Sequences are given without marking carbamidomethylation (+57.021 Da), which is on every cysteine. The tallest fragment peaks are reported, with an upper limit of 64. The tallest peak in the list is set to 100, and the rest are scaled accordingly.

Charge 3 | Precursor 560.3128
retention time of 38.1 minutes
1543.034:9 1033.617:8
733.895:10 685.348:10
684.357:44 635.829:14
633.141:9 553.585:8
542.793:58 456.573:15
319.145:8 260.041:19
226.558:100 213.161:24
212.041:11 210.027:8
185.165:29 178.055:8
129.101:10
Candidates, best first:
  VIVPADPNQTDRVVR, 90%
Elemental formula: C72H123N23O23
Share of listed intensity explained: 48%
Cleavages seen: 4 of 14
Observed mass: 1677.917 Da
Fragment matches:
y9^2	542.793
y11^2	635.829
y12^2	684.357
y12^3	456.573
y13^2	733.895
b2	213.161
a2	185.165

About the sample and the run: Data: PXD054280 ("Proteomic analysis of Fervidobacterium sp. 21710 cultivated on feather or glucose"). The study asks which enzymes the thermophilic anaerobic bacterium Fervidobacterium sp. 21710 uses to degrade chicken feather keratin. Cells were grown with feather or glucose as sole carbon source, and both the cellular proteome and the exoproteome were analysed by label-free shotgun proteomics and compared between feather and glucose cultures. Digested with trypsin. MS instrument: Orbitrap Exploris 480.